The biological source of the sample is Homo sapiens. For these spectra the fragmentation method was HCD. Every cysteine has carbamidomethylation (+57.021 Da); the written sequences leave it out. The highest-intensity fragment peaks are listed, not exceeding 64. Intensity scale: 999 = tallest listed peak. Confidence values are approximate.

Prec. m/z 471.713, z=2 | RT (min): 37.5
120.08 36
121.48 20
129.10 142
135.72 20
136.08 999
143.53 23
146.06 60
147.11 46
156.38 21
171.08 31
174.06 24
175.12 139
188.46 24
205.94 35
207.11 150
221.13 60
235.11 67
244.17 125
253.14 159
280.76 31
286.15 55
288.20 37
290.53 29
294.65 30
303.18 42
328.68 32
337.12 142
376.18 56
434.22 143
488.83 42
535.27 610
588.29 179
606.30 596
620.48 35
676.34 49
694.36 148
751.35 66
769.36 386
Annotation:
| m/z | ion |
|---|---|
| 175.12 | y1+ +R |
| 303.18 | y2+ +Q |
| 434.22 | y3+ +M |
| 535.27 | y4+ +T |
| 606.30 | y5+ +A |
| 769.36 | y6+ +Y |
| 174.06 | b1+ +(ac)-M |
| 337.12 | b2+ +Y |
| 286.15 | y2-NH3+ |
| 588.29 | y5-H2O+ |
| 294.65 | y5-H2O++ |
| 751.35 | y6-H2O+ |
| 376.18 | y6-H2O++ |
| 146.06 | a1+ |
| 207.11 | YA-CO internal |
| 235.11 | YA internal |
| 136.08 | imm. Y |
Candidate: (ac)-MYATMQR - 99%
Elemental formula: C39H63N11O12S2 | Explained intensity: 77% | From protein: Thyroid peroxidase (TPO, P07202) | Protein's organism: Homo sapiens | Order not fixed by the main ion series: none